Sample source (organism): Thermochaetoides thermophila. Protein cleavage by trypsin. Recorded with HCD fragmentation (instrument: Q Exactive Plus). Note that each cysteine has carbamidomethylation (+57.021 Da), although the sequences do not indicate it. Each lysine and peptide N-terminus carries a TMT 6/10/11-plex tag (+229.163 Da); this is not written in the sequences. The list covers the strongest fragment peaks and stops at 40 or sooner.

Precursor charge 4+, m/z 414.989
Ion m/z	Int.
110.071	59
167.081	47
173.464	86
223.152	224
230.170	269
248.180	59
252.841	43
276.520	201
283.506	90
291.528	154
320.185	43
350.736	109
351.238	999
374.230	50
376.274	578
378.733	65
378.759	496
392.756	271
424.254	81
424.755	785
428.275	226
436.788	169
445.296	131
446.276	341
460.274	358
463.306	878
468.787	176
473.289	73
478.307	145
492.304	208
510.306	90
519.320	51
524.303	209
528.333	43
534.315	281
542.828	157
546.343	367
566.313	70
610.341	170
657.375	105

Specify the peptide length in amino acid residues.
It contains 9 residues.

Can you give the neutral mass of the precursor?
A neutral mass of 1655.927 Da follows from (m/z − 1.00728) × 4.

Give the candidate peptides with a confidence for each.
KGGM(+15.99)AQM(+15.99)SK (0.99)

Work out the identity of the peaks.
223.15 is y2-H2O^2 | 230.17 is tag ion | 351.24 is b3^2 | 376.27 is y1 | 424.76 is b4^2 | 445.30 is y2-H2O | 446.28 is y2-NH3 | 460.27 is b5^2 | 463.31 is y2 | 524.30 is b6^2 | 546.34 is y3-CH4SO | 610.34 is y3

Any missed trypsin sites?
Missed sites: 1, after K1.